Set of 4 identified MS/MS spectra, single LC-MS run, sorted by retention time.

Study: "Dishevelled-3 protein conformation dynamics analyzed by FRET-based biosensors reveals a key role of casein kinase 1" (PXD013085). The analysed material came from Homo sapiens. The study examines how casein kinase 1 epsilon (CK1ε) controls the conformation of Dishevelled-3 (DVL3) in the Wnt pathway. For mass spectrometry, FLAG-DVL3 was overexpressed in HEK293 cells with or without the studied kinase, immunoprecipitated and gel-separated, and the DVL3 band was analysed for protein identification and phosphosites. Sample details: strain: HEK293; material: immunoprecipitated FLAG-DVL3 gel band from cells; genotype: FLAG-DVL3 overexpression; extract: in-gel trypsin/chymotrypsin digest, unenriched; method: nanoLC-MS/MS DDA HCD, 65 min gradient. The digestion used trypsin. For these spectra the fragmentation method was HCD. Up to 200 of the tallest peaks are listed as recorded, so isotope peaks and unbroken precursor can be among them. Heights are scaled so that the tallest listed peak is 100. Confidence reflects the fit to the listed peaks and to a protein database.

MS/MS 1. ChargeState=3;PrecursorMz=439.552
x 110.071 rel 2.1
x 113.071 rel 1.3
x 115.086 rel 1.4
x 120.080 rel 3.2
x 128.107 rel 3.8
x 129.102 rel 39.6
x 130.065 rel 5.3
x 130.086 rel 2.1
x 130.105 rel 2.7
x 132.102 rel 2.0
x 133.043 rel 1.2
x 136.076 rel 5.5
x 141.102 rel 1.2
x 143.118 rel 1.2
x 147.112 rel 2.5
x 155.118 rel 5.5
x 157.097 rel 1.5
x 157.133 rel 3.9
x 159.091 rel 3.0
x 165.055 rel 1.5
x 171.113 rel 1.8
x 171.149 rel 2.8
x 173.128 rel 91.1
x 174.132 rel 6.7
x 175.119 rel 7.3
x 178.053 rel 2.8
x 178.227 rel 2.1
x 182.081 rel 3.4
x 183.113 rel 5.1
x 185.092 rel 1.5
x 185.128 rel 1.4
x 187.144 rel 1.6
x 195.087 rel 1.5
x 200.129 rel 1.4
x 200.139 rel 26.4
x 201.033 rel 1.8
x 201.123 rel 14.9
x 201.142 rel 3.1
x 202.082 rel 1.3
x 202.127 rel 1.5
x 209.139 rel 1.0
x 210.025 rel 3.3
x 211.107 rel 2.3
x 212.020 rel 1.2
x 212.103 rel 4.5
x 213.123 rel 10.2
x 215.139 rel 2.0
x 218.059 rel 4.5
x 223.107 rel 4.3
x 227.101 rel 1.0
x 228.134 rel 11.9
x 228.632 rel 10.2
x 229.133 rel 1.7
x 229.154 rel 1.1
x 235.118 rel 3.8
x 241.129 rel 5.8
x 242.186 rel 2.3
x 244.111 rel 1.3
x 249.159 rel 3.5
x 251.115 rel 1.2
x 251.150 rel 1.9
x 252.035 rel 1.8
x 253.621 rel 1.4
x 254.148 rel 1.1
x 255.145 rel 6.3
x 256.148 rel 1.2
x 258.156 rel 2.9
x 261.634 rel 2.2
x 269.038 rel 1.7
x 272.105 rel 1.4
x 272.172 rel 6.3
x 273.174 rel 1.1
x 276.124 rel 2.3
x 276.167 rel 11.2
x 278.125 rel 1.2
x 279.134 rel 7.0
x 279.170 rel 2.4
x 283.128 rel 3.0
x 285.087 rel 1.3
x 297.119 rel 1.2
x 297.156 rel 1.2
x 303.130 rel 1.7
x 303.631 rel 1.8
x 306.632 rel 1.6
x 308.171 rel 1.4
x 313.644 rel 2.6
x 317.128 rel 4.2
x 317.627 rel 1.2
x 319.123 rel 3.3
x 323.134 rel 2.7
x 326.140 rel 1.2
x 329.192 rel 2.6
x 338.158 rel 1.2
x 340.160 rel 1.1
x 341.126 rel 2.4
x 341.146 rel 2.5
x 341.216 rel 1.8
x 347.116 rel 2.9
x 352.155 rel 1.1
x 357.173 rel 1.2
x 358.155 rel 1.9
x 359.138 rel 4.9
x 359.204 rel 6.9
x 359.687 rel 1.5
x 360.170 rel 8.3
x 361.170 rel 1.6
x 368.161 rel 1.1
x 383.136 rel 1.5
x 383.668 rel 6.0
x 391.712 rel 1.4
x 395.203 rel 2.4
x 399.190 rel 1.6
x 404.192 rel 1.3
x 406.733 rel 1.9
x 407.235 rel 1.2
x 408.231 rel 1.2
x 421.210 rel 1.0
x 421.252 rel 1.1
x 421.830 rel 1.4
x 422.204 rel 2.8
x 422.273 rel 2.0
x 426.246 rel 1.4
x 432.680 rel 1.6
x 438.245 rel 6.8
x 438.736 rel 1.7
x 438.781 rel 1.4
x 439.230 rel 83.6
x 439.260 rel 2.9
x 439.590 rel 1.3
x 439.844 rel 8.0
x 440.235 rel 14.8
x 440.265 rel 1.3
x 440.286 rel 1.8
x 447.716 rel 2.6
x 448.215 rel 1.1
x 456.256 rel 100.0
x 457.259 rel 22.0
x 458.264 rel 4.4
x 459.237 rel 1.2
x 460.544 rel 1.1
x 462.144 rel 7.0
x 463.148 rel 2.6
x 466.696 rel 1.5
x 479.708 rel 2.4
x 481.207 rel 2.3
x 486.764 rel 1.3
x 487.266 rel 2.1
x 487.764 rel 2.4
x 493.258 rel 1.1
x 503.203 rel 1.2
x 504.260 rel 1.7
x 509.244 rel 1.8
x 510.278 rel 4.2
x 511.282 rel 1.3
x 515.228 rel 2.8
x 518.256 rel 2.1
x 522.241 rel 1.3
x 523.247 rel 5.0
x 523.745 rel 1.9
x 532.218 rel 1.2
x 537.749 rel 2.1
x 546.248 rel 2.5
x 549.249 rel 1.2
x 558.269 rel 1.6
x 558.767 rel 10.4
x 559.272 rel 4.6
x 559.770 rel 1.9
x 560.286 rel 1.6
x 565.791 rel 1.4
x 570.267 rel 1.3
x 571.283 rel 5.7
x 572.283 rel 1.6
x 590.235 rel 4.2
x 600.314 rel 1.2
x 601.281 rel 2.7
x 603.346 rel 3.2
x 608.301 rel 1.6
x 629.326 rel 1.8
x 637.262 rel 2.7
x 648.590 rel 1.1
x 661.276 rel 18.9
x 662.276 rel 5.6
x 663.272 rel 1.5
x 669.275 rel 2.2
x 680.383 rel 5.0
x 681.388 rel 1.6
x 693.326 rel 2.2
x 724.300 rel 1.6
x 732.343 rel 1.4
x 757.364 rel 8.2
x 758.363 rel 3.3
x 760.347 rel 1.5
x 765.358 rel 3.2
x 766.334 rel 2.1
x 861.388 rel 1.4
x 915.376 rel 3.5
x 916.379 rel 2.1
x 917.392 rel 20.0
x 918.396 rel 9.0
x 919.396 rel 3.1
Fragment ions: 175.119 y1, 272.172 y2, 359.204 y3, 456.256 y4, 228.632 y4²⁺, 571.283 y5, 757.364 y6, 917.392 y7, 558.767 y9²⁺, 608.301 y10²⁺, 201.123 b2, 560.286 b5, 861.388 b7, 523.247 b9²⁺, 255.145 y2-NH3, 438.245 y4-H2O, 183.113 b2-H2O, 254.148 b3-H2O, 173.128 a2, 143.118 int VA-CO, 157.097 int PS-CO, 171.113 int VA, 185.092 int PS, 200.139 int AK, 319.123 int C(+57.02)W-CO, 347.116 int C(+57.02)W, 360.170 int AKC(+57.02), 459.237 int VAKC(+57.02), 462.144 int C(+57.02)WD, 546.248 int AKC(+57.02)W, 590.235 int KC(+57.02)WD, 133.043 immonium C(cam), 159.091 immonium W, 174.132 a2 isotope, 201.142 int AK isotope, 202.127 b2 isotope, 229.133 y4²⁺ isotope, 256.148 y2-NH3 isotope, 273.174 y2 isotope, 361.170 int AKC(+57.02) isotope, 457.259 y4 isotope, 458.264 y4 2nd isotope, 463.148 int C(+57.02)WD isotope, 523.745 b9²⁺ isotope, 559.272 y9²⁺ isotope, 559.770 y9²⁺ 2nd isotope, 572.283 y5 isotope, 758.363 y6 isotope, 918.396 y7 isotope, 919.396 y7 2nd isotope
Hits:
1. TVAKC(+57.02)WDPSPR [99%]
Mods: carbamidomethylation on C5

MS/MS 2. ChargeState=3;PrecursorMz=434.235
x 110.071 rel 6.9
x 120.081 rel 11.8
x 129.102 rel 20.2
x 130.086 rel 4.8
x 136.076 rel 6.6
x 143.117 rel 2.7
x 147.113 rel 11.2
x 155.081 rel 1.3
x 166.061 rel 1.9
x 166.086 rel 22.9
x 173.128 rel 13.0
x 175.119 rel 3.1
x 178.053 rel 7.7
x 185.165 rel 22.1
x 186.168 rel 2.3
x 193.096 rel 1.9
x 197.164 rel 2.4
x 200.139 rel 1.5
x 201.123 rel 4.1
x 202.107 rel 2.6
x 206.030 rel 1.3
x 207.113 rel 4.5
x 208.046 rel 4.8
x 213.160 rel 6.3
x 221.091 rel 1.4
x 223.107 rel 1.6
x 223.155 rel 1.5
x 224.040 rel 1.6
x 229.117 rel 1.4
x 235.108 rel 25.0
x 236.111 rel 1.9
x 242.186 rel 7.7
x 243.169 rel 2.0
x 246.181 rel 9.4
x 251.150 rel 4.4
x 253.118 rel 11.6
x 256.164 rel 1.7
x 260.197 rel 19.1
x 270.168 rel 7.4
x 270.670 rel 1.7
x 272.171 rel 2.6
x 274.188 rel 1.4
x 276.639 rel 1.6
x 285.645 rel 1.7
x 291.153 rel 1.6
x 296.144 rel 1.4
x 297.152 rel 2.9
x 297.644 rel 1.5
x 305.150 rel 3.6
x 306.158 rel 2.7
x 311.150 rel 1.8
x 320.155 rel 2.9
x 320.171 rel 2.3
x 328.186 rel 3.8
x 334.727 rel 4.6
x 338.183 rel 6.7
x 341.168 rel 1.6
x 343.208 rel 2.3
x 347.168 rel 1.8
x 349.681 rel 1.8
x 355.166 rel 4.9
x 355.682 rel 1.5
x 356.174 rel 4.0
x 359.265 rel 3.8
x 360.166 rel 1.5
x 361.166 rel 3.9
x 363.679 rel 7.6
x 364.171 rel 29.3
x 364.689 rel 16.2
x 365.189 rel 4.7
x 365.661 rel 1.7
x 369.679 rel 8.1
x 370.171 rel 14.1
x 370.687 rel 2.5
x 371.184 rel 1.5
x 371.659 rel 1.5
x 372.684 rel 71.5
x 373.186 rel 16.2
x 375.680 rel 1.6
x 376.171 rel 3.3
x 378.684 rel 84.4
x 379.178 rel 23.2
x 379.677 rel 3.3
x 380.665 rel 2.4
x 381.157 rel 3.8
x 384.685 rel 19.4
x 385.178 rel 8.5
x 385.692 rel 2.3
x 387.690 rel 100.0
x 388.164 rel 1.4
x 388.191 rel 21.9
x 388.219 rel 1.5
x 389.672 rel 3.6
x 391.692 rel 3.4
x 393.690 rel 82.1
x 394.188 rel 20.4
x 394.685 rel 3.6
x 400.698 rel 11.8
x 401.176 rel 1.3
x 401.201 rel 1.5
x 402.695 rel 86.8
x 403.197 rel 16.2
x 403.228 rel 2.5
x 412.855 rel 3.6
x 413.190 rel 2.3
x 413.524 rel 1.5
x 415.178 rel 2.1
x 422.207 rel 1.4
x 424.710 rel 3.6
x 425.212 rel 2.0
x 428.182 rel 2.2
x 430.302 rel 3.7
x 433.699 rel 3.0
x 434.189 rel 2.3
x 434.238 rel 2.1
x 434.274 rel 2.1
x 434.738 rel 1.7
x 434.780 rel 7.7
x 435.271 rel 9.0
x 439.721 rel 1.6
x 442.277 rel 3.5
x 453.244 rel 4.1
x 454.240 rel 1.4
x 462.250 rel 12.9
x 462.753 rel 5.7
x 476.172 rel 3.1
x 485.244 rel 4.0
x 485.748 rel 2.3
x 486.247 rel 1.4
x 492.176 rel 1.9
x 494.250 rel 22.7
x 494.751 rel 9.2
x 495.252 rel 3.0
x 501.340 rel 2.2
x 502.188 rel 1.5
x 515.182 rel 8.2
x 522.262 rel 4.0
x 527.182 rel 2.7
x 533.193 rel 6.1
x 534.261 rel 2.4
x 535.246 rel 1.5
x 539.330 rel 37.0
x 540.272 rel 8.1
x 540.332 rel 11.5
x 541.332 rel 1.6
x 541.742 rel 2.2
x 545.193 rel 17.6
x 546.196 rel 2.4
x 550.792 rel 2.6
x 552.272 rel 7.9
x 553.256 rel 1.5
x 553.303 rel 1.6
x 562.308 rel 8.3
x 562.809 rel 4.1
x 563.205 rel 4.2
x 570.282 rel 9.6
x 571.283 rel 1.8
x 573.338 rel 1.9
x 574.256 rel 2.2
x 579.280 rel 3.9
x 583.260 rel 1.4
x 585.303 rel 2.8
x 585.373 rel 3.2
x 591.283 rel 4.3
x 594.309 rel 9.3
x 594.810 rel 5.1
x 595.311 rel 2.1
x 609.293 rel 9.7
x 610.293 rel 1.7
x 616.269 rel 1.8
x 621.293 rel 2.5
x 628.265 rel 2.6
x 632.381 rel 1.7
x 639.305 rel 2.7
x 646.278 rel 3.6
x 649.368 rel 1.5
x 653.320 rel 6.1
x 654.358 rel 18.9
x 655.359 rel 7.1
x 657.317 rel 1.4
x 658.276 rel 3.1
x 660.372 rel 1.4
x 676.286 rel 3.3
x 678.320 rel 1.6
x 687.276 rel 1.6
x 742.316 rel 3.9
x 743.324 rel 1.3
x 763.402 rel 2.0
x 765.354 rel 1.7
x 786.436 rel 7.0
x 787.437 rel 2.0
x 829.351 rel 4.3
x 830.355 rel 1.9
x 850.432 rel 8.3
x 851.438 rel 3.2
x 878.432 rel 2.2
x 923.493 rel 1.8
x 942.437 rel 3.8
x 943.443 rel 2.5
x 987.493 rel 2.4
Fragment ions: 147.113 y1, 246.181 y2, 359.265 y3, 430.302 y4, 501.340 y5, 763.402 y7, 850.432 y8, 987.493 y9, 494.250 y9²⁺, 550.792 y10²⁺, 594.309 y11²⁺, 201.123 b2, 653.320 b6, 942.437 b9, 129.102 y1-H2O, 130.086 y1-NH3, 786.436 y8-CH4SO, 923.493 y9-CH4SO, 462.250 y9-CH4SO²⁺, 485.244 y9-H2O²⁺, 562.308 y11-CH4SO²⁺, 585.303 y11-H2O²⁺, 878.432 b9-CH4SO, 173.128 a2, 434.238 precursor³⁺, 110.071 immonium H, 462.753 y9-CH4SO²⁺ isotope, 485.748 y9-H2O²⁺ isotope, 486.247 y9-H2O²⁺ 2nd isotope, 494.751 y9²⁺ isotope, 495.252 y9²⁺ 2nd isotope, 562.809 y11-CH4SO²⁺ isotope, 594.810 y11²⁺ isotope, 595.311 y11²⁺ 2nd isotope, 787.437 y8-CH4SO isotope, 851.438 y8 isotope, 943.443 b9 isotope
Hits:
1. LSIHSDM(+15.99)AAIVK [90%]
Mods: oxidation on M7

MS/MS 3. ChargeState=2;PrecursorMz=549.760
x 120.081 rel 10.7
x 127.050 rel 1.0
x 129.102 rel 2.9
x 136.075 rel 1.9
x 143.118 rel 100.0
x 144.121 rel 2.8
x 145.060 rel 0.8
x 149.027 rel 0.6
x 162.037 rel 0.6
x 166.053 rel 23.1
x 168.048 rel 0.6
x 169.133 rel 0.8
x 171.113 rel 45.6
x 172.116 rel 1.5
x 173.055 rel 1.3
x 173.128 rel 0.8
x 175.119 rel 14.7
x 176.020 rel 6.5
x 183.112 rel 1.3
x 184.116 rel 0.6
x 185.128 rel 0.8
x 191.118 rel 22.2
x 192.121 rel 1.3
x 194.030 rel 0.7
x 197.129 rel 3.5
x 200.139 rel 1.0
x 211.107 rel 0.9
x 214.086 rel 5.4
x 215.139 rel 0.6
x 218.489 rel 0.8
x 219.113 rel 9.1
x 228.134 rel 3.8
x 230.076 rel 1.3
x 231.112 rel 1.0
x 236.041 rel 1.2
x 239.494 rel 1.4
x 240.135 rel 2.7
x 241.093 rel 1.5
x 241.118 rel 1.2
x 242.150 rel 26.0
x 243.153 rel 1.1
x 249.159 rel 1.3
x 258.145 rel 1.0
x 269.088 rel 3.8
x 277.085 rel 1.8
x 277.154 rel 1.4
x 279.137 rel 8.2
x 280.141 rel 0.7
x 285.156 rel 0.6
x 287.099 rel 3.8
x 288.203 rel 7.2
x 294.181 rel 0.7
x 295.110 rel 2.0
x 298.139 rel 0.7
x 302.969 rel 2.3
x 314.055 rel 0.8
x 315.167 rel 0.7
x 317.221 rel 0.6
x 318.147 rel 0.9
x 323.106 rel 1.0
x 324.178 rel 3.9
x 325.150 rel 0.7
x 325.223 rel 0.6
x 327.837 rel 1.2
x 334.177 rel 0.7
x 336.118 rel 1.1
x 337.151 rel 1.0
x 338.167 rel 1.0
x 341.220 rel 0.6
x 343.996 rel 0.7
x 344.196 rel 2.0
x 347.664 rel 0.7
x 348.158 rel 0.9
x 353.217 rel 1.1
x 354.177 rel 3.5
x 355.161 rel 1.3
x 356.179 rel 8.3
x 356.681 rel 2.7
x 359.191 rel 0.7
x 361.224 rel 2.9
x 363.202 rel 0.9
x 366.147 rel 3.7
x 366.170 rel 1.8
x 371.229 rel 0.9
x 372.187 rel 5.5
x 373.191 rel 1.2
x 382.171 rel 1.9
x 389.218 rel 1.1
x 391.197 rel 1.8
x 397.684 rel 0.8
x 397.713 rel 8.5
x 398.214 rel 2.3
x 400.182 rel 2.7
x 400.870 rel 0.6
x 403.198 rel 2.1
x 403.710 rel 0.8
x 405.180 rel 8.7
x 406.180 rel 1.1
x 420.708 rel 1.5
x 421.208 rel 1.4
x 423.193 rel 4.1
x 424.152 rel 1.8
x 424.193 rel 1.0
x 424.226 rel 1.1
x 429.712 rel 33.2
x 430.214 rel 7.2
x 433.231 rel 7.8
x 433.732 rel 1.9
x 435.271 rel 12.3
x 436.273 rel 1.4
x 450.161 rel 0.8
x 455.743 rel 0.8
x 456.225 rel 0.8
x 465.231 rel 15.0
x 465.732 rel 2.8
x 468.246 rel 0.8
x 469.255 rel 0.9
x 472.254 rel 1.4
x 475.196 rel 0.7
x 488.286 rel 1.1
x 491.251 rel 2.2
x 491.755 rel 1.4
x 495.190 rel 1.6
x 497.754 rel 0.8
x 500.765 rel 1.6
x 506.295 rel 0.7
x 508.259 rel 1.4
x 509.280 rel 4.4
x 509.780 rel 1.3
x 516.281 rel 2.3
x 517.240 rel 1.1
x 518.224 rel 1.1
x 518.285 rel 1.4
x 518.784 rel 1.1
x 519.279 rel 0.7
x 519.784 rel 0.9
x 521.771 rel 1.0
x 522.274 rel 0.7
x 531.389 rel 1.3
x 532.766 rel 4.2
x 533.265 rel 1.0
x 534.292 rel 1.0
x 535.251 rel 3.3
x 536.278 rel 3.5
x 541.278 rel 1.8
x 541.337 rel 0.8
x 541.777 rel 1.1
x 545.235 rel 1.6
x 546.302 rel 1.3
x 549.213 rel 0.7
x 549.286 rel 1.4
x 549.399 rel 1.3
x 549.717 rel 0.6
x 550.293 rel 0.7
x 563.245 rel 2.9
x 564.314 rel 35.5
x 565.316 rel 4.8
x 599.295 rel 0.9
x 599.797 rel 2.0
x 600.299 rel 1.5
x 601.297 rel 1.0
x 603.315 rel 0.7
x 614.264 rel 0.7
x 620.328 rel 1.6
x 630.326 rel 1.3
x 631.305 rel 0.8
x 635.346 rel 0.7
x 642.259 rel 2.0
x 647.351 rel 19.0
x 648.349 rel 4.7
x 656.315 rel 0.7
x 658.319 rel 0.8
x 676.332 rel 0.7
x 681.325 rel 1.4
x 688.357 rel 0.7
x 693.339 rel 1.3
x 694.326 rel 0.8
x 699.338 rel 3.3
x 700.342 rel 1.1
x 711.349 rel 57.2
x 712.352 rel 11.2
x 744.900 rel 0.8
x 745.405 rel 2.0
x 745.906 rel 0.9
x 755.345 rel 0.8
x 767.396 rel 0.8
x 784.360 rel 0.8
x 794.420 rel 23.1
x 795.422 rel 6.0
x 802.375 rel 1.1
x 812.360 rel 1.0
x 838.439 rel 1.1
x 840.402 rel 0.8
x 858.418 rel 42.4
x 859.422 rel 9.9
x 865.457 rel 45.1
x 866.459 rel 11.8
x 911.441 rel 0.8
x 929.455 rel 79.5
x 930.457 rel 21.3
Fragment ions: 166.053 y1, 279.137 y2, 366.170 y3, 423.193 y4, 536.278 y5, 699.338 y6, 173.055 b2, 230.076 b3, 287.099 b4, 400.182 b5, 563.245 b6, 676.332 b7, 215.139 y2-CH4SO, 348.158 y3-H2O, 359.191 y4-CH4SO, 405.180 y4-H2O, 681.325 y6-H2O, 794.420 y7-H2O, 269.088 b4-H2O, 382.171 b5-H2O, 545.235 b6-H2O, 658.319 b7-H2O, 802.375 b9-H2O, 145.060 a2, 372.187 a5, 535.251 a6, 136.075 immonium Y, 280.141 y2 isotope, 373.191 a5 isotope, 406.180 y4-H2O isotope, 424.193 y4 isotope, 700.342 y6 isotope, 795.422 y7-H2O isotope
Hits:
1. GDGGIYIGSIM(+15.99) [90%]
Mods: oxidation on M11

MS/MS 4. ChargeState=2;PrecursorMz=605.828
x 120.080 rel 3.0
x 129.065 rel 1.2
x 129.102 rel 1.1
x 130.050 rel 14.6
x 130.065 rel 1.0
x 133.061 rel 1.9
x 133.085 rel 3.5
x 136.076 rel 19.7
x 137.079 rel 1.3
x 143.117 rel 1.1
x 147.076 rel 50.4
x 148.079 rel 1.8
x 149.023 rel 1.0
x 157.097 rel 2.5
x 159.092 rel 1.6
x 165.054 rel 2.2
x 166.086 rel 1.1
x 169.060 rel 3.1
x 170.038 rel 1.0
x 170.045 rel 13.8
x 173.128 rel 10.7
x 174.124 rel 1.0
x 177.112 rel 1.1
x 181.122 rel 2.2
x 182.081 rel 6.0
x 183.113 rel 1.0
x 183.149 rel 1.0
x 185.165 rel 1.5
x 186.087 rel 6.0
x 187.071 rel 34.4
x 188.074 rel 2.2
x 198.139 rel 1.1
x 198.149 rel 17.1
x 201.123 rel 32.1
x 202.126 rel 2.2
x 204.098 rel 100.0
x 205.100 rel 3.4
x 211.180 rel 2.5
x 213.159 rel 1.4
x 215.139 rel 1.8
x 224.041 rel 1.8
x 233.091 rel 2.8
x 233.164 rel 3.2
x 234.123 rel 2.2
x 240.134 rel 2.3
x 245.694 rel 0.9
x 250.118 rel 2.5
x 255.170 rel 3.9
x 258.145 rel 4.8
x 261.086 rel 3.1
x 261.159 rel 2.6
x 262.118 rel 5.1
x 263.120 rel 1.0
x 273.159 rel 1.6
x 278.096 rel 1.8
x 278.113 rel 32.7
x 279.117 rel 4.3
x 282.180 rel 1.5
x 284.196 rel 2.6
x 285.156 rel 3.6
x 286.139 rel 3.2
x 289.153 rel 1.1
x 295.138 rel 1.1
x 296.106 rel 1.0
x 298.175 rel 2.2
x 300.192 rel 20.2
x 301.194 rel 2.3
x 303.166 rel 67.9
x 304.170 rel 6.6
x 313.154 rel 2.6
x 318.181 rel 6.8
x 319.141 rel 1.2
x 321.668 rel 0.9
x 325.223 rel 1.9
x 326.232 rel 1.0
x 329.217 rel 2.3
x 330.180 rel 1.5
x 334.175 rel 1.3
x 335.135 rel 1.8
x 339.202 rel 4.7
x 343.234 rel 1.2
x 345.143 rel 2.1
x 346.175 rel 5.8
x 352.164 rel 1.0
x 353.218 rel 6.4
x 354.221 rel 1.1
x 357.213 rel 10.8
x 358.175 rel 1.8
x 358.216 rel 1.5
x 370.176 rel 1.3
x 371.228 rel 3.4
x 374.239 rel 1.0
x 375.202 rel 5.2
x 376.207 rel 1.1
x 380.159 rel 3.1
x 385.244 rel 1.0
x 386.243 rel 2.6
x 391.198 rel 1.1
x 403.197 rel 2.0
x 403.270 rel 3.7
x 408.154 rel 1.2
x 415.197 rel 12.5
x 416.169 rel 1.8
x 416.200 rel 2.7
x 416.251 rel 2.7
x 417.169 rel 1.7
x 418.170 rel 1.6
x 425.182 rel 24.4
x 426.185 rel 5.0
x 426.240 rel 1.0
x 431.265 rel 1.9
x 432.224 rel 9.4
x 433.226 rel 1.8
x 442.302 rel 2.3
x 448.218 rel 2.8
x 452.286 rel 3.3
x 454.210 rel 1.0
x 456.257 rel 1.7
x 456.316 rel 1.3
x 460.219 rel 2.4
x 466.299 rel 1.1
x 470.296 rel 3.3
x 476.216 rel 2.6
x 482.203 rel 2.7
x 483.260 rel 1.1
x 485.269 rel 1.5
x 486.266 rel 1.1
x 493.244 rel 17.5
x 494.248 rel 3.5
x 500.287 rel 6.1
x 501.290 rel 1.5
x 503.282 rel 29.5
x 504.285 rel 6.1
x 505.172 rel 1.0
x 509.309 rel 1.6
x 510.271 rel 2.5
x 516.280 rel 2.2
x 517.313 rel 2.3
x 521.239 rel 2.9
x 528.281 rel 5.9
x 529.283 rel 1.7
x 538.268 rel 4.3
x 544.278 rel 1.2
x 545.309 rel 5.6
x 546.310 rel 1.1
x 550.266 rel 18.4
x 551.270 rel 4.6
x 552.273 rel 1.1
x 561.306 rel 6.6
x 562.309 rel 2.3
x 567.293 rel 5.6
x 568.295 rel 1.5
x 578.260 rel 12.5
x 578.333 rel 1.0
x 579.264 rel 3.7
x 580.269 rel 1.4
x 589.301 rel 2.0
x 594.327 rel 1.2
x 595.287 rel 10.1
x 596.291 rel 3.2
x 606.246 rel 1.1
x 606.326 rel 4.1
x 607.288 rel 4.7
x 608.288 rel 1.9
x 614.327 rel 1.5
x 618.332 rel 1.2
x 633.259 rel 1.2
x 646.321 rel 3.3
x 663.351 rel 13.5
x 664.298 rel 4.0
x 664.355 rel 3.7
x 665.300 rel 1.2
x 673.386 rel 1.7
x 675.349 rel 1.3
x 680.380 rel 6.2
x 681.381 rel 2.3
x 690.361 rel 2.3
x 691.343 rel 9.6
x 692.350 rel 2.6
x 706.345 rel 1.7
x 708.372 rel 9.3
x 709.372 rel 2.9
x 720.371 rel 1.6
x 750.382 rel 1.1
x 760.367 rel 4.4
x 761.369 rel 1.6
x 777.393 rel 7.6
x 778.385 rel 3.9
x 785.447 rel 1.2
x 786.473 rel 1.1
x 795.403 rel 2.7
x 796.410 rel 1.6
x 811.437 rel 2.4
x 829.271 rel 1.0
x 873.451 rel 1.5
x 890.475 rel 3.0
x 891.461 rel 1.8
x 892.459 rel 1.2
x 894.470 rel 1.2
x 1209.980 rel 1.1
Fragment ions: 147.076 y1, 204.098 y2, 303.166 y3, 416.251 y4, 503.282 y5, 673.386 y7, 786.473 y8, 278.113 b2, 425.182 b3, 538.268 b4, 595.287 b5, 708.372 b6, 795.403 b7, 129.065 y1-H2O, 130.050 y1-NH3, 186.087 y2-H2O, 187.071 y2-NH3, 285.156 y3-H2O, 286.139 y3-NH3, 485.269 y5-H2O, 261.086 b2-NH3, 408.154 b3-NH3, 521.239 b4-NH3, 578.260 b5-NH3, 690.361 b6-H2O, 691.343 b6-NH3, 777.393 b7-H2O, 890.475 b8-H2O, 891.461 b8-NH3, 250.118 a2, 510.271 a4, 567.293 a5, 680.380 a6, 129.102 int VG-CO, 157.097 int VG, 173.128 int IS-CO, 183.113 int IS-H2O, 185.165 int IV-CO, 201.123 int IS, 213.159 int IV, 233.164 int FL-CO, 234.123 int NF-CO, 240.134 int GIS-H2O, 258.145 int GIS, 261.159 int FL, 262.118 int NF, 282.180 int SIV-H2O, 284.196 int LGI, 300.192 int SIV, 318.181 int FLG, 357.213 int SIVG, 371.228 int LGIS, 375.202 int NFL, 431.265 int FLGI, 432.224 int NFLG, 120.080 immonium F, 136.076 immonium Y, 137.079 immonium Y isotope, 148.079 y1 isotope, 188.074 y2-NH3 isotope, 202.126 int IS isotope, 205.100 y2 isotope, 263.120 int NF isotope, 279.117 b2 isotope, 301.194 int SIV isotope, 304.170 y3 isotope, 358.216 int SIVG isotope, 376.207 int NFL isotope, 426.185 b3 isotope, 433.226 int NFLG isotope, 504.285 y5 isotope, 568.295 a5 isotope, 579.264 b5-NH3 isotope, 580.269 b5-NH3 2nd isotope, 596.291 b5 isotope, 681.381 a6 isotope, 692.350 b6-NH3 isotope, 709.372 b6 isotope, 796.410 b7 isotope, 892.459 b8-NH3 isotope
Hits:
1. YNFLGISIVGQ [99%]
Mods: none